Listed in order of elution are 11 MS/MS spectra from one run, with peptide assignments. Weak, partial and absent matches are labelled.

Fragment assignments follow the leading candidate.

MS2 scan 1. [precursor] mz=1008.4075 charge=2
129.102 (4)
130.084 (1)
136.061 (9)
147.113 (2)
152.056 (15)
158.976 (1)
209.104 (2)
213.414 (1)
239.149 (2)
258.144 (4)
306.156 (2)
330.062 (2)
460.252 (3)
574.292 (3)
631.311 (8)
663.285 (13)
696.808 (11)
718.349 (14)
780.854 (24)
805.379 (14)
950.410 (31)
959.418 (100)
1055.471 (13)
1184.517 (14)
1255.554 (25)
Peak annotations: 147.113 is y1 +K, 460.252 is y4 +GQQ, 574.292 is y6 +GG, 631.311 is y7 +G, 718.349 is y8 +S, 805.379 is y9 +S, 1055.471 is y11 +SY, 1184.517 is y12 +E, 1255.554 is y13 +A, 696.808 is y14++ +H, 780.854 is y16++ +PA, 129.102 is y1-H2O, 130.084 is y1-NH3, 258.144 is y2-NH3, 663.285 is b8-H3PO4, 959.418 is precursor-H3PO4++, 209.104 is internal AH, 306.156 is internal PAH
Ranking:
- GSSGS[Phospho]PAHAESYSSGGGGQQK (prob. 0.75)
- GSS[Phospho]GSPAHAESYSSGGGGQQK (prob. 0.15)
- GS[Phospho]SGSPAHAESYSSGGGGQQK (prob. 0.10)
Positional isomers that this scan does not fully resolve.
Species: Homo sapiens

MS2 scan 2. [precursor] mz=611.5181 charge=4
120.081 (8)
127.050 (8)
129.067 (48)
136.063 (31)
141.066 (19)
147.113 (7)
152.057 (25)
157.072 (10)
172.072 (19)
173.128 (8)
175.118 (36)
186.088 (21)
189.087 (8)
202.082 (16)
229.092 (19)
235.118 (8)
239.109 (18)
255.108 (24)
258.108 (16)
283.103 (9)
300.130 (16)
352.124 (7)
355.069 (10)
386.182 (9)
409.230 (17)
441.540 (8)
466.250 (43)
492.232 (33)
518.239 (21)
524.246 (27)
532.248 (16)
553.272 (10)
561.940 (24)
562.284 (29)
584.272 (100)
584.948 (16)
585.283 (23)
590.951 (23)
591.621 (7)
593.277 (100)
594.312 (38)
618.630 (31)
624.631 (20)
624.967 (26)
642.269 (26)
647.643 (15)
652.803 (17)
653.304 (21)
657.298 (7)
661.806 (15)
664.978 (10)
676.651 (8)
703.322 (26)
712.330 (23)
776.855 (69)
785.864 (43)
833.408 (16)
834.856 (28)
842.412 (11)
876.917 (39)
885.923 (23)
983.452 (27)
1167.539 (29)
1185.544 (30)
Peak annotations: 175.118 is y1 +R, 409.230 is y3 +PH, 466.250 is y4 +G, 594.312 is y5 +Q, 642.269 is y12++, 834.856 is y15++ +FTH, 657.298 is y18+++ +TSI, 129.067 is b2 +AG, 186.088 is b3 +G, 300.130 is b4 +N, 386.182 is y7-NH3++, 1185.544 is y12-H3PO4, 593.277 is y12-H3PO4++, 661.806 is y13-H3PO4++, 712.330 is y14-H3PO4++, 785.864 is y15-H3PO4++, 842.412 is y16-H3PO4++, 885.923 is y17-H3PO4++, 283.103 is b4-NH3, 202.082 is internal SGG, 229.092 is internal GGN, 120.081 is Imm-F
Ranking:
- AGGNSSTSIFTHPSS[Phospho]SGGHQGPHR (prob. 0.35)
- AGGNSSTSIFTHPS[Phospho]SSGGHQGPHR (prob. 0.30)
- AGGNSSTSIFTHPSSS[Phospho]GGHQGPHR (prob. 0.30)
Positional isomers that this scan does not fully resolve.
Species: Homo sapiens

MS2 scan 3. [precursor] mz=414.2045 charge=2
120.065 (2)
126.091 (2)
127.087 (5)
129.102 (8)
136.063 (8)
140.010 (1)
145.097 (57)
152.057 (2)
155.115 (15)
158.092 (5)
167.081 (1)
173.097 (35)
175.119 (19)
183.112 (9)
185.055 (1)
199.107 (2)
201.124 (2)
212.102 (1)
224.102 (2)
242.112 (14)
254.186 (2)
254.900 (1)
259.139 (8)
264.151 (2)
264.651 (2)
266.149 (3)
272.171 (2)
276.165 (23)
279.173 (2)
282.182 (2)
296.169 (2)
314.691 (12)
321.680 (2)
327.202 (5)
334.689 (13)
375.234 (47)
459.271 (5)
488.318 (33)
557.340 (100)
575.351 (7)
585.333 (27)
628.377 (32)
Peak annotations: 175.119 is y1 +R, 276.165 is y2 +T, 375.234 is y3 +V, 488.318 is y4 +L, 158.092 is y1-NH3, 259.139 is y2-NH3, 557.340 is y5-H3PO4, 279.173 is y5-H3PO4++, 628.377 is y6-H3PO4, 314.691 is y6-H3PO4++, 242.112 is b3-H3PO4, 145.097 is a2, 183.112 is internal VT-H2O, 201.124 is internal VT
Ranking:
- TAS[Phospho]LVTR (prob. 0.95)
Modified residues: phosphorylation on S3 | Calculated mass: 826.3950 Da | Backbone bonds with an ion: 4 of 6 | Species: Homo sapiens

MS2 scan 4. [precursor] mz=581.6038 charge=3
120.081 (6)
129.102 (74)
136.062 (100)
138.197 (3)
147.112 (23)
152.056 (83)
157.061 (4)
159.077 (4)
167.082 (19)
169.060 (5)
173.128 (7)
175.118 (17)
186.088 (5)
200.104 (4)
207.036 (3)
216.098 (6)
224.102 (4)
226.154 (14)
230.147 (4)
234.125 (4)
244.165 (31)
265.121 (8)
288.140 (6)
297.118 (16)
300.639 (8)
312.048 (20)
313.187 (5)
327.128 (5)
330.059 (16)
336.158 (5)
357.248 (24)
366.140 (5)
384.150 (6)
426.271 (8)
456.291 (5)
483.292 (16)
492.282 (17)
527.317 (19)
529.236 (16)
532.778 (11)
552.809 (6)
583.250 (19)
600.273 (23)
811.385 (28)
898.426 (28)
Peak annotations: 147.112 is y1 +K, 357.248 is y3 +PI, 811.385 is y7, 898.426 is y8 +S, 186.088 is b2 +QG, 529.236 is b5 +QSQ, 600.273 is b6 +A, 129.102 is y1-H2O, 426.271 is y4-H3PO4, 527.317 is y5-H3PO4, 169.060 is b2-NH3, 297.118 is b3-NH3, 384.150 is b4-NH3, 583.250 is b6-NH3
Ranking:
- QGQSQAASSSSVTS[Phospho]PIK (prob. 0.95)
Modified residues: phosphorylation on S14 | Calculated mass: 1741.7884 Da | Backbone bonds with an ion: 7 of 16 | Species: Homo sapiens

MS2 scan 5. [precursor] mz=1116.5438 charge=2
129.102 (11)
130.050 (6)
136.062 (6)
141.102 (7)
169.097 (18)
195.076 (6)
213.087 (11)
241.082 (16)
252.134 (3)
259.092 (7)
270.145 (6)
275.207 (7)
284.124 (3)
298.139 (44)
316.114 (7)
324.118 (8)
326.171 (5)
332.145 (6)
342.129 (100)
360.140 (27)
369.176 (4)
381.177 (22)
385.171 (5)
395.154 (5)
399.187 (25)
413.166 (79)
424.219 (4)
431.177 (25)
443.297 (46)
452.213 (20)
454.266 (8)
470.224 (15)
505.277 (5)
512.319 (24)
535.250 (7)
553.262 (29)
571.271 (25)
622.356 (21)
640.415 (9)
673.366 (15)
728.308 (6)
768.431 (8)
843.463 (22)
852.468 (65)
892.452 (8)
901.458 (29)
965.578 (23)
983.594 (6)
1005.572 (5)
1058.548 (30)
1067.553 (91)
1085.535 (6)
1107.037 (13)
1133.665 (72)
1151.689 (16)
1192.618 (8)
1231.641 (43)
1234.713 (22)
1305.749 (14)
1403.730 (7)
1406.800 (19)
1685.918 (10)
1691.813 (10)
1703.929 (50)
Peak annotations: 275.207 is y2 +KK, 443.297 is y4 +PA, 1231.641 is y11, 1403.730 is y13 +AT, 901.458 is y17++, 130.050 is b1 +[Acetyl]-S, 259.092 is b2 +E, 360.140 is b3 +T, 431.177 is b4 +A, 728.308 is b7 +PAE, 129.102 is y1-H2O, 512.319 is y5-H3PO4, 640.415 is y6-H3PO4, 965.578 is y9-H3PO4, 1133.665 is y11-H3PO4, 1234.713 is y12-H3PO4, 1305.749 is y13-H3PO4, 1406.800 is y14-H3PO4, 768.431 is y15-H3PO4++, 1703.929 is y17-H3PO4, 852.468 is y17-H3PO4++, 892.452 is y17-H2O++, 241.082 is b2-H2O, 342.129 is b3-H2O, 413.166 is b4-H2O, 1691.813 is b17-H3PO4, 332.145 is a3, 1067.553 is precursor-H3PO4++, 141.102 is internal AP-CO, 169.097 is internal AP, 252.134 is internal TAP-H2O, 270.145 is internal TAP, 298.139 is internal PAE, 326.171 is internal PVE, 369.176 is internal APAE, 399.187 is internal ETAP, 454.266 is internal PVEK, 470.224 is internal PAETA, 571.271 is internal PAETAT, 622.356 is internal PAPVEK
Ranking:
- [Acetyl]-SETAPAETATPAPVEKS[Phospho]PAKK (prob. 0.99)
Modified residues: acetylation on the N-terminus and phosphorylation on S17 | Calculated mass: 2231.0723 Da | Backbone bonds with an ion: 9 of 20 | Species: Homo sapiens

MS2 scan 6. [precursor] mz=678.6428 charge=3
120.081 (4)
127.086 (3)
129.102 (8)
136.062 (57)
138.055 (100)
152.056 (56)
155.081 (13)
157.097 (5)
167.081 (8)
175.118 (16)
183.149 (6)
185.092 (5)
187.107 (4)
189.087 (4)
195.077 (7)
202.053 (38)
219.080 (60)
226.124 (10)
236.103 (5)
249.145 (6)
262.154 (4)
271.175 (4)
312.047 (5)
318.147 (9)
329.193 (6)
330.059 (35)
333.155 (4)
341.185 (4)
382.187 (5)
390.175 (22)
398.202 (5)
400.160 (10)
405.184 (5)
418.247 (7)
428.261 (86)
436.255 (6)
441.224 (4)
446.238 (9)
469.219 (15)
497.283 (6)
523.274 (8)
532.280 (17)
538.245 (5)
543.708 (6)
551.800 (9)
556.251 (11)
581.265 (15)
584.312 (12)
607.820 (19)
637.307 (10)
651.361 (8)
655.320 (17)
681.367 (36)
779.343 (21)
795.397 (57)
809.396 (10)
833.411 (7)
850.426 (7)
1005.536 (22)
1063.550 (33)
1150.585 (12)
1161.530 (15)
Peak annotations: 175.118 is y1 +R, 428.261 is y4 +PGV, 779.343 is y7 +PSS[Phospho], 390.175 is y7++, 1161.530 is y11, 581.265 is y11++, 219.080 is b2 +AM[Oxidation], 318.147 is b3 +V, 405.184 is b4 +S, 497.283 is y5-H3PO4, 249.145 is y5-H3PO4++, 584.312 is y6-H3PO4, 681.367 is y7-H3PO4, 341.185 is y7-H3PO4++, 1063.550 is y11-H3PO4, 532.280 is y11-H3PO4++, 1150.585 is y12-H3PO4, 155.081 is b2-CH4SO, 809.396 is b8-CH4SO, 382.187 is internal PFH, 469.219 is internal SPFH, 120.081 is Imm-F
Ranking:
- AM[Oxidation]VSPFHSPPSTPSS[Phospho]PGVR (prob. 0.95)
Modified residues: oxidation on M2 and phosphorylation on S15 | Calculated mass: 2032.9078 Da | Backbone bonds with an ion: 7 of 18 | Species: Homo sapiens

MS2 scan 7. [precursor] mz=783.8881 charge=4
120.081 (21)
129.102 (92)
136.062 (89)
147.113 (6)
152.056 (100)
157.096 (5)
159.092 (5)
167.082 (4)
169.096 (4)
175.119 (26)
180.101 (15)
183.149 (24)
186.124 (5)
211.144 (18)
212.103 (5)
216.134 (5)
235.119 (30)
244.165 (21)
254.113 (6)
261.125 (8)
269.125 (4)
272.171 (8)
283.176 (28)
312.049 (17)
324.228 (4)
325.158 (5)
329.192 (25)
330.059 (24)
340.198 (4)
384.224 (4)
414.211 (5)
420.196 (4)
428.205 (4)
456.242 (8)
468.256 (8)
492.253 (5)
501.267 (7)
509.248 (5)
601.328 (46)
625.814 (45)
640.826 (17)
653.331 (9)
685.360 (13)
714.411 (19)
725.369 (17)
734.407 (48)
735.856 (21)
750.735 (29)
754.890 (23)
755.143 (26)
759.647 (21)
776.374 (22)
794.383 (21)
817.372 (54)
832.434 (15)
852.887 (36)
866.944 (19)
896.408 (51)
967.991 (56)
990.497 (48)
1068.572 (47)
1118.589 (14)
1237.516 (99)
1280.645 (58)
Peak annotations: 175.119 is y1 +R, 601.328 is y5, 714.411 is y6 +L, 1068.572 is y10, 1280.645 is y12 +PD, 640.826 is y12++, 832.434 is y16++, 325.158 is b3 +[Gln->pyro-Glu]-QGR, 509.248 is b5 +PS, 794.383 is b8 +PTS, 990.497 is b10 +PV, 1118.589 is b11 +K, 866.944 is y17-H3PO4++, 776.374 is b8-H2O, 324.228 is internal LPL, 384.224 is internal PASK
Ranking:
- [Gln->pyro-Glu]-QGRPSPTSPVKPSS[Phospho]PASKPDGPAELPLTDR (prob. 0.85)
Modified residues: cyclisation to pyroglutamate on the N-terminus and phosphorylation on S14 | Calculated mass: 3131.5289 Da | Backbone bonds with an ion: 11 of 29 | Species: Homo sapiens

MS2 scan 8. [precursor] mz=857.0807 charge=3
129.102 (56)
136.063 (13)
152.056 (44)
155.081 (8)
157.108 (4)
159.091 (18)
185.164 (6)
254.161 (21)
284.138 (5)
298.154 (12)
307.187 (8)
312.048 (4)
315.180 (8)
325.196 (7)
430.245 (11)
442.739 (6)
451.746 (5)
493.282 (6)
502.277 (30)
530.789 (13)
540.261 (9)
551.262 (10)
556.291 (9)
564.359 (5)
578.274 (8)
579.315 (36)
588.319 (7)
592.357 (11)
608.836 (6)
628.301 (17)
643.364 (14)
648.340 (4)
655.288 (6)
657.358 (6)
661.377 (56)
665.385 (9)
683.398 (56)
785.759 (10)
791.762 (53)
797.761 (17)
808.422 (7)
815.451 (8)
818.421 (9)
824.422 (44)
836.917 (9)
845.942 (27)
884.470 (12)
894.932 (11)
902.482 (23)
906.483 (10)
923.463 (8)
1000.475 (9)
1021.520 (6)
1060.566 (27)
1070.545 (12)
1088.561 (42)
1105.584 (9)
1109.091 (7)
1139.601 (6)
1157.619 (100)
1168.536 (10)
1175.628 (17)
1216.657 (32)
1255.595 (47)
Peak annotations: 430.245 is y3 +PWK, 683.398 is y5 +PR, 551.262 is y9++, 1255.595 is y11 +PG, 628.301 is y11++, 254.161 is b2 +RP, 325.196 is b3 +A, 493.282 is b5 +PA, 592.357 is b6 +V, 1000.475 is b10, 129.102 is y1-H2O, 315.180 is y2-H2O, 906.483 is y8-H3PO4, 502.277 is y9-H3PO4++, 1060.566 is y10-H3PO4, 530.789 is y10-H3PO4++, 1157.619 is y11-H3PO4, 579.315 is y11-H3PO4++, 643.364 is y12-H3PO4++, 808.422 is y15-H3PO4++, 307.187 is b3-H2O, 661.377 is b7-H3PO4, 815.451 is b9-H3PO4, 902.482 is b10-H3PO4, 451.746 is b10-H3PO4++, 1088.561 is b11-H3PO4, 1168.536 is b11-H2O, 1216.657 is b12-H3PO4, 608.836 is b12-H3PO4++, 657.358 is b13-H3PO4++, 894.932 is b18-H3PO4++, 1021.520 is b20-H3PO4++, 564.359 is a6, 824.422 is precursor-H3PO4+++, 155.081 is internal PG, 284.138 is internal PW, 159.091 is Imm-W
Ranking:
- RPAPAVS[Phospho]PGSWKPGPPGS[Phospho]PRPWK (prob. 0.98)
Modified residues: phosphorylation on S7 and phosphorylation on S18 | Calculated mass: 2568.2192 Da | Backbone bonds with an ion: 9 of 22 | Species: Homo sapiens

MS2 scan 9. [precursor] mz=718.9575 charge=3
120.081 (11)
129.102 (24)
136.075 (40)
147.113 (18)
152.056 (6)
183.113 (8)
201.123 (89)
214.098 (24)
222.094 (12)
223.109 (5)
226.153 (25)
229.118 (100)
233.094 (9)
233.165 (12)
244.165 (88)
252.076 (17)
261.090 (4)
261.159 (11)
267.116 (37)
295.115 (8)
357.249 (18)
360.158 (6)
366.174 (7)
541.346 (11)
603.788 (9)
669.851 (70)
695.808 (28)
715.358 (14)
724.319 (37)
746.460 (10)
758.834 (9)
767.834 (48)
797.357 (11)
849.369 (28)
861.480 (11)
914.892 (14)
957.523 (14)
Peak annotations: 147.113 is y1 +K, 244.165 is y2 +P, 357.249 is y3 +L, 746.460 is y6 +FNK, 861.480 is y7 +D, 603.788 is y10++ +DDD, 229.118 is b2 +VE, 360.158 is b3 +M, 129.102 is y1-H2O, 226.153 is y2-H2O, 695.808 is y12-H3PO4++, 724.319 is y13-H3PO4++, 767.834 is y14-H3PO4++, 849.369 is y15-H3PO4++, 914.892 is y16-H3PO4++, 201.123 is a2, 233.094 is internal EM-CO, 261.090 is internal EM, 120.081 is Imm-F, 136.075 is Imm-Y
Ranking:
- VEMYSGS[Phospho]DDDDDFNKLPK (prob. 0.98)
Modified residues: phosphorylation on S7 | Calculated mass: 2153.8500 Da | Backbone bonds with an ion: 8 of 17 | Species: Homo sapiens

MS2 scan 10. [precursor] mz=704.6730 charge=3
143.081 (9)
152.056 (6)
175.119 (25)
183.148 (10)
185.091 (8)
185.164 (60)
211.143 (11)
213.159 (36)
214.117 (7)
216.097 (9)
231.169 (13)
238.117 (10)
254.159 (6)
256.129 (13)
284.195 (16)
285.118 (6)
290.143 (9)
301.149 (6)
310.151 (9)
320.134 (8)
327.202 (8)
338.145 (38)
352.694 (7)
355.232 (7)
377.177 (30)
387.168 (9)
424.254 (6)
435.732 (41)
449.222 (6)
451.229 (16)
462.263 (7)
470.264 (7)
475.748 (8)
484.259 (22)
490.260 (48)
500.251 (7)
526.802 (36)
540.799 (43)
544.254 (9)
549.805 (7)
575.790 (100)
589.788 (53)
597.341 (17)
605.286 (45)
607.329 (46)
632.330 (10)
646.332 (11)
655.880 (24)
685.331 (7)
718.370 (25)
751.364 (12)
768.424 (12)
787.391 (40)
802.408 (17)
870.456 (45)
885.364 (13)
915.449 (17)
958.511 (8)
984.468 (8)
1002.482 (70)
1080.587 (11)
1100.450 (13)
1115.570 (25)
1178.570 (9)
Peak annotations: 175.119 is y1 +R, 290.143 is y2 +D, 377.177 is y3 +S, 490.260 is y4 +L, 605.286 is y5 +D, 718.370 is y6 +L, 885.364 is y7 +S[Phospho], 1100.450 is y9 +SQ, 213.159 is b2 +LV, 284.195 is b3 +A, 355.232 is b4 +A, 768.424 is b9, 787.391 is y7-H3PO4, 915.449 is y8-H3PO4, 1002.482 is y9-H3PO4, 1115.570 is y10-H3PO4, 751.364 is y14-H3PO4++, 185.164 is a2, 214.117 is internal AAA, 238.117 is internal ASP-H2O, 256.129 is internal ASP, 301.149 is internal AAAS, 387.168 is internal PSAM, 500.251 is internal PSAML
Ranking:
- LVAAASPSAMLSQS[Phospho]LDLSDR (prob. 0.99)
Modified residues: phosphorylation on S14 | Calculated mass: 2110.9970 Da | Backbone bonds with an ion: 12 of 19 | Species: Homo sapiens

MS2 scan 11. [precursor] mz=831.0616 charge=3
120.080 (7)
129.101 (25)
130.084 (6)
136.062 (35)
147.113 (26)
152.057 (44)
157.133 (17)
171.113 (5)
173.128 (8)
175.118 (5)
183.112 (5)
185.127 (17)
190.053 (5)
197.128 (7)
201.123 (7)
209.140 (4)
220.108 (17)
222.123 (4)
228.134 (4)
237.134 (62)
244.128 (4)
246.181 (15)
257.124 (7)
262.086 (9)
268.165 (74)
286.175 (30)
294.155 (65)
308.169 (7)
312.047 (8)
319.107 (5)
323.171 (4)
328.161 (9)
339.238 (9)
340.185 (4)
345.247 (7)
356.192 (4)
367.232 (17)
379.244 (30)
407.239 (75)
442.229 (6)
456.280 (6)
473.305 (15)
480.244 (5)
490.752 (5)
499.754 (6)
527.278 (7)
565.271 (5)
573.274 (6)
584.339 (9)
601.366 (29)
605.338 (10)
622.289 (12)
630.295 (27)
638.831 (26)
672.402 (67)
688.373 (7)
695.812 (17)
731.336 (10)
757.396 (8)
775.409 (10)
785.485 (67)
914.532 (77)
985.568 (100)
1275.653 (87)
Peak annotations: 147.113 is y1 +K, 246.181 is y2 +V, 345.247 is y3 +V, 173.128 is y3++, 473.305 is y4 +Q, 601.366 is y5 +Q, 672.402 is y6 +A, 785.485 is y7 +L, 914.532 is y8 +E, 985.568 is y9 +A, 237.134 is b2 +VH, 294.155 is b3 +G, 407.239 is b4 +L, 605.338 is b6 +PT, 129.101 is y1-H2O, 130.084 is y1-NH3, 456.280 is y4-NH3, 584.339 is y5-NH3, 688.373 is b7-H2O, 775.409 is b8-H3PO4, 209.140 is a2, 379.244 is a4, 157.133 is internal LA-CO, 171.113 is internal GL, 185.127 is internal LA, 228.134 is internal QV, 257.124 is internal QQ, 262.086 is internal M[Oxidation]N, 268.165 is internal GLP, 308.169 is internal HGL, 319.107 is internal GM[Oxidation]N, 328.161 is internal AQQ, 356.192 is internal QQV, 442.229 is internal ELAQ
Ranking:
- VHGLPTTS[Phospho]PSGM[Oxidation]NMAELAQQVVK (prob. 0.60)
- VHGLPTT[Phospho]SPSGMNM[Oxidation]AELAQQVVK (prob. 0.15)
- VHGLPTT[Phospho]SPSGM[Oxidation]NMAELAQQVVK (prob. 0.10)
- VHGLPTTSPS[Phospho]GM[Oxidation]NMAELAQQVVK (prob. 0.10)
Positional isomers that this scan does not fully resolve.
Species: Homo sapiens

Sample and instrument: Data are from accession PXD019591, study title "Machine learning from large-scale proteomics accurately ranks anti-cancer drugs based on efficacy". Organism: Homo sapiens. Experimental condition: material: cancer cell line. Digestion of the proteins employed trypsin. Run on Q Exactive Plus.